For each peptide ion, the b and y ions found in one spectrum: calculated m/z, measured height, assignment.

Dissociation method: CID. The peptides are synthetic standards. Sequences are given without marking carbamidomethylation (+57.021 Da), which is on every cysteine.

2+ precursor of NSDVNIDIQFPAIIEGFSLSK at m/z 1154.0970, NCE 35
    m/z=347.229; i=1; ann=y3
    m/z=416.178; i=5; ann=b4
    m/z=434.261; i=6; ann=y4
    m/z=530.221; i=6; ann=b5
    m/z=581.329; i=5; ann=y5
    m/z=638.351; i=21; ann=y6
    m/z=643.305; i=24; ann=b6
    m/z=758.332; i=14; ann=b7
    m/z=767.393; i=31; ann=y7
    m/z=775.435; i=1; ann=y14^2+
    m/z=871.416; i=27; ann=b8
    m/z=880.477; i=48; ann=y8
    m/z=889.490; i=1; ann=y16^2+
    m/z=946.512; i=7; ann=y17^2+
    m/z=993.562; i=12; ann=y9
    m/z=996.046; i=3; ann=y18^2+
    m/z=999.474; i=22; ann=b9
    m/z=1064.599; i=6; ann=y10
    m/z=1146.543; i=2; ann=b10
    m/z=1161.651; i=100; ann=y11
    m/z=1243.595; i=1; ann=b11
    m/z=1308.720; i=96; ann=y12
    m/z=1314.632; i=4; ann=b12
    m/z=1427.717; i=12; ann=b13
    m/z=1436.778; i=52; ann=y13
    m/z=1540.801; i=8; ann=b14
    m/z=1549.862; i=18; ann=y14
    m/z=1664.889; i=39; ann=y15
    m/z=1669.843; i=4; ann=b15
    m/z=1726.865; i=1; ann=b16
    m/z=1777.974; i=5; ann=y16
    m/z=1873.933; i=2; ann=b17
    m/z=1892.016; i=5; ann=y17
    m/z=1960.965; i=1; ann=b18
    m/z=1991.085; i=1; ann=y18

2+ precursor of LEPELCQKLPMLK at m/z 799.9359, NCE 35
    m/z=243.134; i=1; ann=b2
    m/z=260.197; i=1; ann=y2
    m/z=340.187; i=1; ann=b3
    m/z=365.238; i=1; ann=y6^2+
    m/z=391.237; i=1; ann=y3
    m/z=429.267; i=1; ann=y7^2+
    m/z=469.229; i=1; ann=b4
    m/z=488.290; i=12; ann=y4
    m/z=509.283; i=1; ann=y8^2+
    m/z=556.294; i=1; ann=b9^2+
    m/z=565.825; i=5; ann=y9^2+
    m/z=582.313; i=1; ann=b5
    m/z=601.374; i=3; ann=y5
    m/z=604.821; i=1; ann=b10^2+
    m/z=630.346; i=1; ann=y10^2+
    m/z=670.341; i=4; ann=b11^2+
    m/z=678.873; i=100; ann=y11^2+
    m/z=726.883; i=2; ann=b12^2+
    m/z=729.469; i=2; ann=y6
    m/z=742.344; i=1; ann=b6
    m/z=743.394; i=2; ann=y12^2+
    m/z=857.528; i=2; ann=y7
    m/z=870.403; i=2; ann=b7
    m/z=998.498; i=2; ann=b8
    m/z=1017.558; i=5; ann=y8
    m/z=1111.582; i=10; ann=b9
    m/z=1130.642; i=3; ann=y9
    m/z=1208.634; i=1; ann=b10
    m/z=1259.685; i=1; ann=y10
    m/z=1339.675; i=2; ann=b11
    m/z=1356.738; i=5; ann=y11
    m/z=1452.759; i=1; ann=b12

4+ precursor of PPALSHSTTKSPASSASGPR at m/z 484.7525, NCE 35
    m/z=175.119; i=3; ann=y1
    m/z=195.113; i=2; ann=b2
    m/z=208.616; i=3; ann=y4^2+
    m/z=244.135; i=3; ann=y5^2+
    m/z=266.150; i=1; ann=b3
    m/z=272.172; i=6; ann=y2
    m/z=302.166; i=17; ann=b6^2+
    m/z=329.193; i=27; ann=y3
    m/z=331.167; i=4; ann=y7^2+
    m/z=345.682; i=16; ann=b7^2+
    m/z=366.685; i=2; ann=y8^2+
    m/z=369.865; i=2; ann=b11^3+
    m/z=379.234; i=3; ann=b4
    m/z=382.535; i=1; ann=y12^3+
    m/z=396.206; i=7; ann=b8^2+
    m/z=402.216; i=2; ann=b12^3+
    m/z=415.212; i=14; ann=y9^2+
    m/z=416.218; i=100; ann=y13^3+
    m/z=416.225; i=100; ann=y4
    m/z=425.895; i=31; ann=b13^3+
    m/z=446.730; i=4; ann=b9^2+
    m/z=454.905; i=17; ann=b14^3+
    m/z=458.728; i=5; ann=y10^2+
    m/z=466.266; i=20; ann=b5
    m/z=487.262; i=4; ann=y5
    m/z=490.915; i=1; ann=y15^3+
    m/z=507.595; i=22; ann=b16^3+
    m/z=510.777; i=9; ann=b10^2+
    m/z=519.925; i=3; ann=y16^3+
    m/z=522.775; i=2; ann=y11^2+
    m/z=536.606; i=16; ann=b17^3+
    m/z=554.293; i=11; ann=b11^2+
    m/z=555.613; i=5; ann=b18^3+
    m/z=557.620; i=3; ann=y17^3+
    m/z=573.299; i=6; ann=y12^2+
    m/z=574.294; i=26; ann=y6
    m/z=581.299; i=13; ann=y18^3+
    m/z=602.820; i=1; ann=b12^2+
    m/z=603.325; i=8; ann=b6
    m/z=613.650; i=31; ann=y19^3+
    m/z=623.823; i=23; ann=y13^2+
    m/z=638.338; i=15; ann=b13^2+
    m/z=661.326; i=25; ann=y7
    m/z=667.339; i=33; ann=y14^2+
    m/z=681.854; i=13; ann=b14^2+
    m/z=690.357; i=2; ann=b7
    m/z=725.370; i=7; ann=b15^2+
    m/z=732.363; i=4; ann=y8
    m/z=735.868; i=1; ann=y15^2+
    m/z=760.889; i=4; ann=b16^2+
    m/z=779.384; i=2; ann=y16^2+
    m/z=791.405; i=1; ann=b8
    m/z=804.405; i=1; ann=b17^2+
    m/z=829.416; i=7; ann=y9
    m/z=835.926; i=1; ann=y17^2+
    m/z=871.445; i=1; ann=y18^2+
    m/z=892.452; i=2; ann=b9
    m/z=916.448; i=4; ann=y10
    m/z=919.971; i=1; ann=y19^2+
    m/z=1020.547; i=1; ann=b10
    m/z=1044.543; i=1; ann=y11
    m/z=1107.579; i=1; ann=b11
    m/z=1275.669; i=1; ann=b13

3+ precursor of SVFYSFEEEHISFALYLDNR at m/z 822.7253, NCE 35
    m/z=259.140; i=2; ann=y4^2+
    m/z=289.162; i=15; ann=y2
    m/z=334.176; i=6; ann=b3
    m/z=397.214; i=4; ann=y6^2+
    m/z=404.189; i=26; ann=y3
    m/z=432.732; i=6; ann=y7^2+
    m/z=497.239; i=8; ann=b4
    m/z=506.267; i=8; ann=y8^2+
    m/z=517.273; i=50; ann=y4
    m/z=584.271; i=13; ann=b5
    m/z=606.325; i=9; ann=y10^2+
    m/z=628.267; i=13; ann=b10^2+
    m/z=674.854; i=20; ann=y11^2+
    m/z=680.336; i=100; ann=y5
    m/z=684.809; i=14; ann=b11^2+
    m/z=728.325; i=34; ann=b12^2+
    m/z=731.340; i=24; ann=b6
    m/z=739.375; i=31; ann=y12^2+
    m/z=793.420; i=73; ann=y6
    m/z=801.859; i=86; ann=b13^2+
    m/z=837.378; i=60; ann=b14^2+
    m/z=860.383; i=13; ann=b7
    m/z=864.457; i=30; ann=y7
    m/z=868.418; i=16; ann=y14^2+
    m/z=893.920; i=73; ann=b15^2+
    m/z=941.952; i=21; ann=y15^2+
    m/z=975.451; i=91; ann=b16^2+
    m/z=985.468; i=30; ann=y16^2+
    m/z=989.425; i=23; ann=b8
    m/z=1011.526; i=35; ann=y8
    m/z=1031.994; i=36; ann=b17^2+
    m/z=1067.000; i=35; ann=y17^2+
    m/z=1089.507; i=31; ann=b18^2+
    m/z=1098.558; i=16; ann=y9
    m/z=1140.534; i=79; ann=y18^2+
    m/z=1146.528; i=23; ann=b19^2+
    m/z=1190.068; i=10; ann=y19^2+
    m/z=1211.642; i=3; ann=y10
    m/z=1255.527; i=18; ann=b10
    m/z=1348.701; i=1; ann=y11
    m/z=1368.611; i=6; ann=b11
    m/z=1455.643; i=6; ann=b12
    m/z=1477.743; i=1; ann=y12
    m/z=1602.711; i=1; ann=b13
    m/z=1673.748; i=5; ann=b14
    m/z=1786.832; i=2; ann=b15
    m/z=1949.896; i=1; ann=b16

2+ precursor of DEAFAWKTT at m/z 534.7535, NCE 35
    m/z=221.113; i=11; ann=y2
    m/z=245.077; i=21; ann=b2
    m/z=268.147; i=3; ann=y4^2+
    m/z=303.666; i=1; ann=y5^2+
    m/z=316.114; i=28; ann=b3
    m/z=349.208; i=30; ann=y3
    m/z=412.719; i=5; ann=y7^2+
    m/z=424.701; i=3; ann=b7^2+
    m/z=463.182; i=30; ann=b4
    m/z=475.224; i=100; ann=b8^2+
    m/z=477.240; i=22; ann=y8^2+
    m/z=534.219; i=1; ann=b5
    m/z=535.287; i=1; ann=y4
    m/z=606.325; i=47; ann=y5
    m/z=720.299; i=38; ann=b6
    m/z=753.393; i=31; ann=y6
    m/z=824.430; i=23; ann=y7
    m/z=848.394; i=23; ann=b7
    m/z=949.441; i=35; ann=b8
    m/z=953.473; i=1; ann=y8

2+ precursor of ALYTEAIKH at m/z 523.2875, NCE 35
    m/z=156.077; i=21; ann=y1
    m/z=185.128; i=11; ann=b2
    m/z=284.172; i=11; ann=y2
    m/z=299.171; i=1; ann=y5^2+
    m/z=348.192; i=7; ann=b3
    m/z=349.695; i=3; ann=y6^2+
    m/z=397.256; i=8; ann=y3
    m/z=431.227; i=100; ann=y7^2+
    m/z=445.753; i=1; ann=b8^2+
    m/z=449.239; i=6; ann=b4
    m/z=468.293; i=17; ann=y4
    m/z=487.769; i=16; ann=y8^2+
    m/z=578.282; i=9; ann=b5
    m/z=597.336; i=20; ann=y5
    m/z=649.319; i=17; ann=b6
    m/z=698.383; i=50; ann=y6
    m/z=762.403; i=22; ann=b7
    m/z=861.446; i=51; ann=y7
    m/z=890.498; i=6; ann=b8
    m/z=974.531; i=1; ann=y8

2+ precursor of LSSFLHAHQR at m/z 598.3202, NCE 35
    m/z=175.119; i=6; ann=y1
    m/z=201.123; i=3; ann=b2
    m/z=288.155; i=2; ann=b3
    m/z=303.178; i=21; ann=y2
    m/z=324.670; i=13; ann=y5^2+
    m/z=343.187; i=2; ann=b6^2+
    m/z=381.212; i=4; ann=y6^2+
    m/z=435.224; i=12; ann=b4
    m/z=440.236; i=43; ann=y3
    m/z=454.746; i=18; ann=y7^2+
    m/z=498.262; i=56; ann=y8^2+
    m/z=511.264; i=77; ann=b9^2+
    m/z=511.274; i=77; ann=y4
    m/z=541.778; i=39; ann=y9^2+
    m/z=548.308; i=14; ann=b5
    m/z=648.332; i=100; ann=y5
    m/z=685.367; i=34; ann=b6
    m/z=756.404; i=26; ann=b7
    m/z=761.417; i=25; ann=y6
    m/z=893.463; i=18; ann=b8
    m/z=908.485; i=10; ann=y7
    m/z=995.517; i=11; ann=y8
    m/z=1021.521; i=12; ann=b9
    m/z=1082.549; i=1; ann=y9

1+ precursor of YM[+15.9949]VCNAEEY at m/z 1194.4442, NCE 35
    m/z=410.174; i=7; ann=b3
    m/z=440.166; i=3; ann=y3
    m/z=511.203; i=3; ann=y4
    m/z=570.205; i=11; ann=b4
    m/z=625.246; i=3; ann=y5
    m/z=684.248; i=15; ann=b5
    m/z=755.285; i=49; ann=b6
    m/z=785.277; i=24; ann=y6
    m/z=884.328; i=72; ann=b7
    m/z=884.345; i=72; ann=y7
    m/z=1013.370; i=100; ann=b8
    m/z=1031.381; i=2; ann=y8

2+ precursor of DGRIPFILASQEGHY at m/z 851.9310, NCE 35
    m/z=319.140; i=6; ann=y2
    m/z=329.157; i=8; ann=b3
    m/z=376.162; i=7; ann=y3
    m/z=396.170; i=1; ann=y7^2+
    m/z=400.227; i=1; ann=b7^2+
    m/z=442.241; i=10; ann=b4
    m/z=492.287; i=1; ann=b9^2+
    m/z=505.204; i=5; ann=y4
    m/z=509.254; i=1; ann=y9^2+
    m/z=539.294; i=4; ann=b5
    m/z=631.314; i=1; ann=y11^2+
    m/z=633.263; i=2; ann=y5
    m/z=664.354; i=2; ann=b12^2+
    m/z=686.362; i=11; ann=b6
    m/z=720.295; i=26; ann=y6
    m/z=761.394; i=71; ann=b14^2+
    m/z=765.907; i=3; ann=y13^2+
    m/z=791.332; i=23; ann=y7
    m/z=794.418; i=100; ann=y14^2+
    m/z=799.446; i=26; ann=b7
    m/z=904.416; i=20; ann=y8
    m/z=912.530; i=27; ann=b8
    m/z=983.567; i=26; ann=b9
    m/z=1017.500; i=9; ann=y9
    m/z=1070.599; i=9; ann=b10
    m/z=1164.568; i=2; ann=y10
    m/z=1198.658; i=12; ann=b11
    m/z=1261.621; i=19; ann=y11
    m/z=1327.700; i=17; ann=b12
    m/z=1374.705; i=4; ann=y12
    m/z=1384.722; i=19; ann=b13
    m/z=1521.781; i=1; ann=b14

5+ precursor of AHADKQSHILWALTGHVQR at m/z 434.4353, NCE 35
    m/z=152.092; i=1; ann=y2^2+
    m/z=175.092; i=2; ann=b5^3+
    m/z=175.119; i=2; ann=y1
    m/z=180.440; i=1; ann=y4^3+
    m/z=198.087; i=1; ann=b4^2+
    m/z=209.103; i=10; ann=b2
    m/z=233.130; i=2; ann=y6^3+
    m/z=262.135; i=2; ann=b5^2+
    m/z=270.156; i=7; ann=y4^2+
    m/z=270.824; i=10; ann=y7^3+
    m/z=280.140; i=2; ann=b3
    m/z=292.475; i=1; ann=b8^3+
    m/z=294.503; i=2; ann=y8^3+
    m/z=298.667; i=9; ann=y5^2+
    m/z=303.178; i=4; ann=y2
    m/z=326.164; i=1; ann=b6^2+
    m/z=330.170; i=3; ann=b9^3+
    m/z=349.191; i=41; ann=y6^2+
    m/z=356.530; i=19; ann=y9^3+
    m/z=367.865; i=35; ann=b10^3+
    m/z=369.680; i=1; ann=b7^2+
    m/z=394.224; i=7; ann=y10^3+
    m/z=395.167; i=4; ann=b4
    m/z=402.246; i=9; ann=y3
    m/z=405.733; i=68; ann=y7^2+
    m/z=438.210; i=6; ann=b8^2+
    m/z=441.251; i=14; ann=y8^2+
    m/z=453.570; i=7; ann=b12^3+
    m/z=491.265; i=17; ann=b13^3+
    m/z=494.752; i=54; ann=b9^2+
    m/z=506.616; i=5; ann=y13^3+
    m/z=523.262; i=5; ann=b5
    m/z=524.948; i=7; ann=b14^3+
    m/z=534.291; i=100; ann=y9^2+
    m/z=539.305; i=3; ann=y4
    m/z=549.302; i=5; ann=y14^3+
    m/z=551.294; i=46; ann=b10^2+
    m/z=590.833; i=9; ann=y10^2+
    m/z=592.001; i=2; ann=y15^3+
    m/z=596.326; i=8; ann=y5
    m/z=622.664; i=2; ann=b17^3+
    m/z=630.343; i=1; ann=y16^3+
    m/z=644.333; i=14; ann=b11^2+
    m/z=647.375; i=1; ann=y11^2+
    m/z=651.321; i=1; ann=b6
    m/z=654.022; i=1; ann=y17^3+
    m/z=665.350; i=1; ann=b18^3+
    m/z=679.852; i=13; ann=b12^2+
    m/z=697.374; i=6; ann=y6
    m/z=715.904; i=1; ann=y12^2+
    m/z=736.394; i=1; ann=b13^2+
    m/z=738.353; i=1; ann=b7
    m/z=759.420; i=1; ann=y13^2+
    m/z=810.458; i=1; ann=y7
    m/z=823.450; i=1; ann=y14^2+
    m/z=881.495; i=1; ann=y8
    m/z=988.496; i=1; ann=b9

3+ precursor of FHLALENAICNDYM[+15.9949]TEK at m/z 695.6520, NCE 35
    m/z=235.132; i=1; ann=b4^2+
    m/z=276.155; i=1; ann=y2
    m/z=285.135; i=3; ann=b2
    m/z=344.155; i=1; ann=y5^2+
    m/z=356.195; i=1; ann=b6^2+
    m/z=377.203; i=11; ann=y3
    m/z=398.219; i=2; ann=b3
    m/z=401.668; i=1; ann=y6^2+
    m/z=413.216; i=5; ann=b7^2+
    m/z=448.735; i=40; ann=b8^2+
    m/z=458.689; i=5; ann=y7^2+
    m/z=469.256; i=1; ann=b4
    m/z=505.277; i=24; ann=b9^2+
    m/z=524.238; i=7; ann=y4
    m/z=538.705; i=58; ann=y8^2+
    m/z=582.340; i=6; ann=b5
    m/z=585.292; i=25; ann=b10^2+
    m/z=595.247; i=32; ann=y9^2+
    m/z=630.765; i=8; ann=y10^2+
    m/z=642.314; i=10; ann=b11^2+
    m/z=687.302; i=21; ann=y5
    m/z=699.827; i=1; ann=b12^2+
    m/z=711.382; i=7; ann=b6
    m/z=752.308; i=3; ann=y12^2+
    m/z=781.359; i=5; ann=b13^2+
    m/z=802.329; i=15; ann=y6
    m/z=808.850; i=2; ann=y13^2+
    m/z=825.425; i=10; ann=b7
    m/z=844.369; i=2; ann=y14^2+
    m/z=854.877; i=19; ann=b14^2+
    m/z=896.462; i=73; ann=b8
    m/z=900.911; i=4; ann=y15^2+
    m/z=905.400; i=6; ann=b15^2+
    m/z=916.372; i=40; ann=y7
    m/z=969.922; i=22; ann=b16^2+
    m/z=1009.547; i=30; ann=b9
    m/z=1076.402; i=100; ann=y8
    m/z=1169.577; i=4; ann=b10
    m/z=1189.486; i=8; ann=y9
    m/z=1283.620; i=1; ann=b11
    m/z=1398.647; i=1; ann=b12
    m/z=1503.609; i=1; ann=y12
    m/z=1561.710; i=1; ann=b13

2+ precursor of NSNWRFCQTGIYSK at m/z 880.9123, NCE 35
    m/z=316.125; i=9; ann=b3
    m/z=397.208; i=30; ann=y3
    m/z=483.206; i=2; ann=b7^2+
    m/z=502.204; i=15; ann=b4
    m/z=510.292; i=9; ann=y4
    m/z=547.235; i=7; ann=b8^2+
    m/z=552.263; i=14; ann=y9^2+
    m/z=567.314; i=28; ann=y5
    m/z=597.759; i=5; ann=b9^2+
    m/z=626.270; i=44; ann=b10^2+
    m/z=630.314; i=8; ann=y10^2+
    m/z=658.306; i=20; ann=b5
    m/z=668.361; i=32; ann=y6
    m/z=682.812; i=28; ann=b11^2+
    m/z=723.353; i=26; ann=y11^2+
    m/z=764.344; i=17; ann=b12^2+
    m/z=780.375; i=25; ann=y12^2+
    m/z=796.420; i=18; ann=y7
    m/z=805.374; i=39; ann=b6
    m/z=807.860; i=27; ann=b13^2+
    m/z=823.891; i=24; ann=y13^2+
    m/z=956.451; i=15; ann=y8
    m/z=965.405; i=25; ann=b7
    m/z=1093.463; i=25; ann=b8
    m/z=1103.519; i=21; ann=y9
    m/z=1194.511; i=26; ann=b9
    m/z=1251.532; i=16; ann=b10
    m/z=1259.620; i=8; ann=y10
    m/z=1364.616; i=100; ann=b11
    m/z=1527.680; i=45; ann=b12
    m/z=1614.712; i=15; ann=b13

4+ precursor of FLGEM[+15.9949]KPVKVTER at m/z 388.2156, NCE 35
    m/z=175.119; i=2; ann=y1
    m/z=203.108; i=1; ann=y3^2+
    m/z=211.462; i=1; ann=y5^3+
    m/z=244.485; i=1; ann=y6^3+
    m/z=252.642; i=3; ann=y4^2+
    m/z=261.160; i=23; ann=b2
    m/z=276.836; i=2; ann=y7^3+
    m/z=304.162; i=1; ann=y2
    m/z=316.690; i=1; ann=y5^2+
    m/z=318.181; i=1; ann=b3
    m/z=319.534; i=1; ann=y8^3+
    m/z=349.528; i=1; ann=b9^3+
    m/z=361.681; i=2; ann=b6^2+
    m/z=366.224; i=1; ann=y6^2+
    m/z=405.209; i=7; ann=y3
    m/z=411.560; i=2; ann=y10^3+
    m/z=414.751; i=11; ann=y7^2+
    m/z=416.234; i=1; ann=b11^3+
    m/z=430.568; i=5; ann=y11^3+
    m/z=447.224; i=8; ann=b4
    m/z=459.248; i=1; ann=b12^3+
    m/z=459.741; i=1; ann=b8^2+
    m/z=468.262; i=100; ann=y12^3+
    m/z=478.798; i=2; ann=y8^2+
    m/z=504.278; i=5; ann=y4
    m/z=523.789; i=2; ann=b9^2+
    m/z=552.316; i=5; ann=y9^2+
    m/z=573.323; i=1; ann=b10^2+
    m/z=594.259; i=1; ann=b5
    m/z=616.837; i=1; ann=y10^2+
    m/z=632.373; i=1; ann=y5
    m/z=645.348; i=2; ann=y11^2+
    m/z=701.890; i=1; ann=y12^2+
    m/z=722.354; i=1; ann=b6
    m/z=731.441; i=1; ann=y6
    m/z=819.407; i=1; ann=b7
    m/z=828.494; i=1; ann=y7
    m/z=918.475; i=1; ann=b8

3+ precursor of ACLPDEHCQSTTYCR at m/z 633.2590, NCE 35
    m/z=232.075; i=14; ann=b2
    m/z=300.134; i=1; ann=y4^2+
    m/z=335.150; i=1; ann=y2
    m/z=345.159; i=13; ann=b3
    m/z=350.658; i=1; ann=y5^2+
    m/z=394.174; i=1; ann=y6^2+
    m/z=412.174; i=1; ann=b7^2+
    m/z=442.212; i=1; ann=b4
    m/z=458.203; i=1; ann=y7^2+
    m/z=492.189; i=1; ann=b8^2+
    m/z=498.213; i=3; ann=y3
    m/z=538.218; i=1; ann=y8^2+
    m/z=556.218; i=7; ann=b9^2+
    m/z=557.239; i=2; ann=b5
    m/z=599.261; i=3; ann=y4
    m/z=606.748; i=1; ann=y9^2+
    m/z=650.258; i=1; ann=b11^2+
    m/z=671.269; i=10; ann=y10^2+
    m/z=686.281; i=1; ann=b6
    m/z=700.308; i=3; ann=y5
    m/z=728.783; i=2; ann=y11^2+
    m/z=777.309; i=92; ann=y12^2+
    m/z=782.314; i=1; ann=b13^2+
    m/z=787.340; i=3; ann=y6
    m/z=823.340; i=1; ann=b7
    m/z=833.851; i=100; ann=y13^2+
    m/z=862.329; i=1; ann=b14^2+
    m/z=913.866; i=1; ann=y14^2+
    m/z=915.399; i=1; ann=y7
    m/z=983.371; i=1; ann=b8
    m/z=1075.430; i=1; ann=y8
    m/z=1111.430; i=1; ann=b9
    m/z=1198.462; i=1; ann=b10
    m/z=1212.488; i=1; ann=y9
    m/z=1341.531; i=1; ann=y10